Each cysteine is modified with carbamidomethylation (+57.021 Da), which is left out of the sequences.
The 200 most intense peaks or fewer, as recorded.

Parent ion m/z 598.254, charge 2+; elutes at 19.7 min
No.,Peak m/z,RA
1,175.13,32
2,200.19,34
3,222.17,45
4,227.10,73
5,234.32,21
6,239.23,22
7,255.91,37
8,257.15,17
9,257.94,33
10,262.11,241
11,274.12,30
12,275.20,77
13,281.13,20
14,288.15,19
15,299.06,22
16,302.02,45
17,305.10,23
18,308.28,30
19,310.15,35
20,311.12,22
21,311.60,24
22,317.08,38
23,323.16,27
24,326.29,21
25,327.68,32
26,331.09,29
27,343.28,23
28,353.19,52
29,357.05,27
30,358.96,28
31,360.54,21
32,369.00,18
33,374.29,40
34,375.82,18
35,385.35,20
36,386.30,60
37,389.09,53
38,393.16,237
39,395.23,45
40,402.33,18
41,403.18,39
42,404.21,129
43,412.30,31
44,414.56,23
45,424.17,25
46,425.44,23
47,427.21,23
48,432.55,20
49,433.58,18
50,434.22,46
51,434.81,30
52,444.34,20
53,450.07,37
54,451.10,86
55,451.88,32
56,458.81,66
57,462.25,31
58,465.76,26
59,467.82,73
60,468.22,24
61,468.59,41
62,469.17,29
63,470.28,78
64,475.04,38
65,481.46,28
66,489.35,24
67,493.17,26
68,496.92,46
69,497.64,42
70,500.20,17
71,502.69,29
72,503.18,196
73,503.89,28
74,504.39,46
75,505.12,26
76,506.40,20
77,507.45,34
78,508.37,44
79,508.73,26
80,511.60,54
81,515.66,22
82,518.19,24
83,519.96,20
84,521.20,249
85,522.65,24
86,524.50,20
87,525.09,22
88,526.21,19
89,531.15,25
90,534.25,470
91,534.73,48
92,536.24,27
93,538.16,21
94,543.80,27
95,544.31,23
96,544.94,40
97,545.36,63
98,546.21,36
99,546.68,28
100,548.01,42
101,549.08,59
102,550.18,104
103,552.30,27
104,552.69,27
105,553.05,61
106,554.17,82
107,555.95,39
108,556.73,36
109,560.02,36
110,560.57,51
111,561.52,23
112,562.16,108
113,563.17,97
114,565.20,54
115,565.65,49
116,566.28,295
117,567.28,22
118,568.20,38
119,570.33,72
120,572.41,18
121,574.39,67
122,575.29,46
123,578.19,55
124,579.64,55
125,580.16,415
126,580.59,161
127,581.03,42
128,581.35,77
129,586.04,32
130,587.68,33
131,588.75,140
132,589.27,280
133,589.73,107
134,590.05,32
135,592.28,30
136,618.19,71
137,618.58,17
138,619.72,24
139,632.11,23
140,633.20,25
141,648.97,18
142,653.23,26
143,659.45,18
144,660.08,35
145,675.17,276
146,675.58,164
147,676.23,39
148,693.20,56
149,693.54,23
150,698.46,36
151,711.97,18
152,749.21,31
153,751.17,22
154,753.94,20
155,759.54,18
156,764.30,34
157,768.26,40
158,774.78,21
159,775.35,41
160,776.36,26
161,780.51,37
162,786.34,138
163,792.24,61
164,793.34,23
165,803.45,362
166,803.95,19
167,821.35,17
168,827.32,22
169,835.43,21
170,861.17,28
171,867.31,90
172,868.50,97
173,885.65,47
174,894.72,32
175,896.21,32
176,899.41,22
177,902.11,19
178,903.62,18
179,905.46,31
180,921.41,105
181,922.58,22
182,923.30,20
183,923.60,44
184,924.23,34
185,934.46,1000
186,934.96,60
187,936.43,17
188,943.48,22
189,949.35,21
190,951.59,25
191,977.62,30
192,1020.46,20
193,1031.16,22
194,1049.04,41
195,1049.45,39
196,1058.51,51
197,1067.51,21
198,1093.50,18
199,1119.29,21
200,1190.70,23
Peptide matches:
* TCMQGDVEQK, 0.99
Formula: C46H78N14O19S2 | Theoretical neutral mass: 1194.5009 Da | Explained intensity: 32% | Cleavages seen: 8 of 9 | Species: Prymnesium parvum | Residues whose order the peaks leave open: T1-C2
Peak assignments:
b2: 262.11
y2: 275.20
b3: 393.16
y3: 404.21
a4: 493.17
b4-H2O: 503.18
b4: 521.20
b5: 578.19
precursor-H2O 2+: 589.27
b6-H2O or y6: 675.17
b6: 693.20
b7-NH3: 775.35
b7-NH3 M+1: 776.36
y7-NH3: 786.34
b7: 792.24
b7 M+1: 793.34
y7: 803.45
b8: 921.41
b8 M+1: 922.58
y8: 934.46
b9: 1049.45

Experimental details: The sample was sourced from Prymnesium parvum. Experimental condition: strain: 12B1; material: lyophilized cell pellet; extract: tryptic peptides (urea/SDS lysate). The digest was prepared with trypsin. The peptide ions were fragmented by CID; the mass spectrometer was Orbitrap Fusion. Low-resolution MS/MS; allow 0.5 m/z on fragment masses.